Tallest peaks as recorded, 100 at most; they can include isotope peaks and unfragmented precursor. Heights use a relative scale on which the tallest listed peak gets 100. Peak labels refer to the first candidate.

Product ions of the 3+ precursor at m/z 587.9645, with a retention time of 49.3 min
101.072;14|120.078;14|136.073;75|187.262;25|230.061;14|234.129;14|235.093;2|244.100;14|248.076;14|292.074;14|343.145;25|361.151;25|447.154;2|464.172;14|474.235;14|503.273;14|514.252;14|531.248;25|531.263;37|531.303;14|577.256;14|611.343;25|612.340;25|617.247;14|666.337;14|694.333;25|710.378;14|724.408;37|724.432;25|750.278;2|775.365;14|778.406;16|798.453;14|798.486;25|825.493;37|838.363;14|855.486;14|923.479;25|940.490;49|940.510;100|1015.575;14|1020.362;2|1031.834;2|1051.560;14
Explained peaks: y5 at 611.343 | y6 +L at 724.432 | y7 +T at 825.493 | y8 +D at 940.490 | b2 +C(+57.02)S at 248.076 | b3 +I at 361.151 | b4 +I at 474.235 | b5 +G at 531.263 | b6 +Y at 694.333 | y8-17 at 923.479 | y9-17 at 1051.560 | b2-18 at 230.061 | b3-18 at 343.145 | a5 at 503.273 | a6 at 666.337 | imm Q at 101.072 | imm Y at 136.073
Leading candidate: C(+57.02)SIIGYQDTLYTLSK (99%)
Elemental formula: C78H124N18O26S
Precursor mass error: +3.5 ppm
Cleavages seen: 9 of 14
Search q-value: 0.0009
Precursor neutral mass: 1760.872 Da

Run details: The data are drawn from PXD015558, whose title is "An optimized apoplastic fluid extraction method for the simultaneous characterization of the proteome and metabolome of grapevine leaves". Organism of origin: Vitis vinifera. Sample details: material: leaf apoplastic fluid; extract: apoplastic proteins, methanol/ammonium acetate precipitated, in-gel trypsin digest. The protein sample was treated with trypsin for digestion. MS used: TripleTOF 6600.